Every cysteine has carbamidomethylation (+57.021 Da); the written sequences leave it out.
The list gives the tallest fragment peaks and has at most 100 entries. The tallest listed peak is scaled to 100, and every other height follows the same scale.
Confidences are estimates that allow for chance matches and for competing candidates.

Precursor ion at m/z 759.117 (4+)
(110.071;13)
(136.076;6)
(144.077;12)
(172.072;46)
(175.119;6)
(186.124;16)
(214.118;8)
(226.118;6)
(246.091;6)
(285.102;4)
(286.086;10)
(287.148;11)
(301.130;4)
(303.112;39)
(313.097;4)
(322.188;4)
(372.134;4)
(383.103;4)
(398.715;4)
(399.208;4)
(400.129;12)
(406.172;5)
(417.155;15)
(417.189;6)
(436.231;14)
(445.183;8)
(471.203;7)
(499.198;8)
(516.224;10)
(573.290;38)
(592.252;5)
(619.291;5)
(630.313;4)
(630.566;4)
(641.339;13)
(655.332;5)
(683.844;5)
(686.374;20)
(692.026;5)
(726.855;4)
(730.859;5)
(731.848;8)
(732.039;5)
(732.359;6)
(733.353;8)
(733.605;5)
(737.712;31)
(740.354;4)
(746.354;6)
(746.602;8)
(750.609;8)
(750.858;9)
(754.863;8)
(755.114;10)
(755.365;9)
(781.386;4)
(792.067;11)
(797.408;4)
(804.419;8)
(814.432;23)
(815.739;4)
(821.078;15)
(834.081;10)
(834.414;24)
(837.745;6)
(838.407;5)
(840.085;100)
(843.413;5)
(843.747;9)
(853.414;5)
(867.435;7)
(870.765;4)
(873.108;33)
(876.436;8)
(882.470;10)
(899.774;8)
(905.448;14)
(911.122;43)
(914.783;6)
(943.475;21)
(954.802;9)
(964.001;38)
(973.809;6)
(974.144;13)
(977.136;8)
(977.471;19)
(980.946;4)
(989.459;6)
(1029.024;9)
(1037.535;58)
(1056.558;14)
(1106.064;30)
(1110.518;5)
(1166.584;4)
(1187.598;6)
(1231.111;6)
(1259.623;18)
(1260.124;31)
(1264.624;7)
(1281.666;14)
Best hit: NGMNVGSYHFYRPQTPQLEQLHNFR (near certain)
Modified residues: none | Formula: C135H197N41O38S | Bonds covered: 20 of 24 | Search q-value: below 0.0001 | Precursor neutral mass: 3032.439 Da | Residues the ladder does not order: G6-S7, P13-T15, P16-Q17
Annotation: 110.071 immonium H; 136.076 immonium Y; 144.077 a2; 172.072 b2; 175.119 y1; 186.124 NV-CO internal; 214.118 NV internal; 226.118 PQ internal; 246.091 MN internal; 285.102 b3-H2O; 286.086 b3-NH3; 287.148 y4^2; 301.130 YH internal; 303.112 b3; 322.188 y2; 399.208 y6-NH3^2; 400.129 b4-NH3; 417.155 b4; 436.231 y3; 445.183 GSYH internal; 499.198 b5-NH3; 516.224 b5; 573.290 y4; 641.339 y10^2; 686.374 y5; 692.026 y16^3; 737.712 y17^3; 754.863 parent-NH3^4; 755.114 parent-NH3^4 iso1; 755.365 parent-NH3^4 iso2; 792.067 y18^3; 797.408 y6-NH3; 804.419 y13^2; 814.432 y6; 840.085 y20^3; 873.108 y21^3; 882.470 y14^2; 911.122 y22^3; 943.475 y7; 954.802 y23^3; 964.001 y15^2; 973.809 y24^3; 974.144 y24^3 iso1; 980.946 b17-NH3^2; 989.459 b17^2; 1029.024 y16-NH3^2; 1037.535 y16^2; 1056.558 y8; 1106.064 y17^2; 1110.518 b19^2; 1187.598 y18^2; 1259.623 y20^2; 1260.124 y20^2 iso1; 1281.666 y10

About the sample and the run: Sample: Prevotella intermedia ATCC 25611 = DSM 20706. Conditions of this sample: strain: ATCC 25611. Protein digestion was performed with trypsin. Measurements were performed with Orbitrap Fusion Lumos as the instrument.